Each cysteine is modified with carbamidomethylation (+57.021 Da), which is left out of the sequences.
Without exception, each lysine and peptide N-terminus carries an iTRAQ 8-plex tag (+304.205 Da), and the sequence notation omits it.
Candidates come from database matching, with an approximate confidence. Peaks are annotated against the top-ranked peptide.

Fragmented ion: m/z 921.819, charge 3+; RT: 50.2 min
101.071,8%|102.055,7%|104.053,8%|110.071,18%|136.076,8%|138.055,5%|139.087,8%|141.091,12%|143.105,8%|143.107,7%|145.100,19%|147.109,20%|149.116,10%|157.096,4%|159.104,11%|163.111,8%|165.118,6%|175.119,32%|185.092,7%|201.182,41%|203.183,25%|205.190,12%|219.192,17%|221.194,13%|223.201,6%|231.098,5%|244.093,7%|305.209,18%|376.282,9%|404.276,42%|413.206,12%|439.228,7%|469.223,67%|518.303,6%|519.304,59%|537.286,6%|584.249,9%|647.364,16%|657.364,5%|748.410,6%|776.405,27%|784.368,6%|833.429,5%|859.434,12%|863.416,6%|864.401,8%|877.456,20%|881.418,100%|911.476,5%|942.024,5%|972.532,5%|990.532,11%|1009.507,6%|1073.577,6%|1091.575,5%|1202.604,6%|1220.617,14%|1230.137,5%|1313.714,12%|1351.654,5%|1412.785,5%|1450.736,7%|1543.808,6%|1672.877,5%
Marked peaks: 175.119 = y1, 469.223 = y3, 584.249 = y4, 784.368 = y6, 881.418 = y7, 1313.714 = y8, 657.364 = y8²⁺, 1412.785 = y9, 1543.808 = y10, 1672.877 = y11, 404.276 = b1, 519.304 = b2, 647.364 = b3, 776.405 = b4, 877.456 = b5, 990.532 = b6, 1091.575 = b7, 1220.617 = b8, 1351.654 = b9, 1450.736 = b10, 942.024 = b11²⁺, 863.416 = y7-H2O, 864.401 = y7-NH3, 859.434 = b5-H2O, 972.532 = b6-H2O, 1073.577 = b7-H2O, 1202.604 = b8-H2O, 376.282 = a1, 748.410 = a4, 157.096 = internal PS-CO, 185.092 = internal PS, 231.098 = internal ET, 244.093 = internal DQ, 101.071 = imm(Q), 102.055 = imm(E), 104.053 = imm(M), 136.076 = imm(Y)
Rank 1: VDQETLTEMVKPSIDYMR 99%
Modified residues: only the fixed ones; Elemental formula: C106[13C]14H199N29[15N]2O38S2; Calculated mass: 2762.4444 Da; Measured neutral mass: 2762.435 Da

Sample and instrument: The sample was obtained from Capra hircus. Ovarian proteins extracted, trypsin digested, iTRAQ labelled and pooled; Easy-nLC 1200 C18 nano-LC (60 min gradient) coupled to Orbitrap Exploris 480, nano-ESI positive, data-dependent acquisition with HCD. Experimental condition: strain: Anhui white goat; material: ovary; itraq mix: prepubertal and pubertal ovaries. Peptides were generated by digestion with trypsin.